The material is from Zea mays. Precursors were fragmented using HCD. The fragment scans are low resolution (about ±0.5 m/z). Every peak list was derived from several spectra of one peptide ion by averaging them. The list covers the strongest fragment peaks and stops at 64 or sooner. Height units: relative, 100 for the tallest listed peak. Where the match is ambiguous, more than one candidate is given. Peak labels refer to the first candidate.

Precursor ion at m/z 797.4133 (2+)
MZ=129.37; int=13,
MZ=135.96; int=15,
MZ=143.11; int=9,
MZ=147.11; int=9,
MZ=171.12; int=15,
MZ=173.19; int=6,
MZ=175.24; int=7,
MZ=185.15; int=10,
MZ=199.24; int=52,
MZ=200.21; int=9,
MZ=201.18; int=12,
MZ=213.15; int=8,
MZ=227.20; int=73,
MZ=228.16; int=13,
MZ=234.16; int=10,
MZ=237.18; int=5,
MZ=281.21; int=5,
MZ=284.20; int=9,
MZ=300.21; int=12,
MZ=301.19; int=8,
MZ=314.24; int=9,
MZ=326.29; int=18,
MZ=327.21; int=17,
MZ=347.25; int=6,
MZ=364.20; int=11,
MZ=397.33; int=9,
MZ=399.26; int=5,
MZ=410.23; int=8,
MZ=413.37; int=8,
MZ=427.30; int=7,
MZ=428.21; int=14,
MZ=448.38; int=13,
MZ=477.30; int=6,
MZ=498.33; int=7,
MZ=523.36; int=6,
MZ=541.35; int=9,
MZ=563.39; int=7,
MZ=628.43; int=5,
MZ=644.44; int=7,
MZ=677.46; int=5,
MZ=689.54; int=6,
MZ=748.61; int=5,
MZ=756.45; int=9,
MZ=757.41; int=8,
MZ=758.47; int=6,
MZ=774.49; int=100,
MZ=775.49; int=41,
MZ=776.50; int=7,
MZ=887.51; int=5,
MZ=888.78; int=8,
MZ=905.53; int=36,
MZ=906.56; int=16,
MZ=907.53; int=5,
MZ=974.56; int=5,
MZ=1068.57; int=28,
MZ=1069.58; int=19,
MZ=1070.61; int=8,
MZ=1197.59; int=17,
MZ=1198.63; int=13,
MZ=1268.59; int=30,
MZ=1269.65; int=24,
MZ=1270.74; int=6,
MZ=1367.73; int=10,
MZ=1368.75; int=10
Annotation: {"y1 +K": 147.11, "y2 +S": 234.16, "y3 +L": 347.25, "y4 +T": 448.38, "y5 +D": 563.39, "y6 +N": 677.46, "y7 +P": 774.49, "y8 +M": 905.53, "y9 +Y": 1068.57, "y10 +E": 1197.59, "y11 +A": 1268.59, "y12 +V": 1367.73, "b2 +LL": 227.20, "b3 +V": 326.29, "b4 +A": 397.33, "b6 +EY": 689.54, "y7-H2O": 756.45, "y8-H2O": 887.51, "a2": 199.24, "a5": 498.33, "y7 isotope": 775.49, "y8 isotope": 906.56, "y9 isotope": 1069.58, "y10 isotope": 1198.63, "y11 isotope": 1269.65, "y12 isotope": 1368.75}
Best candidate: LLVAEYMPNDTLSK (0.99)
Mods: none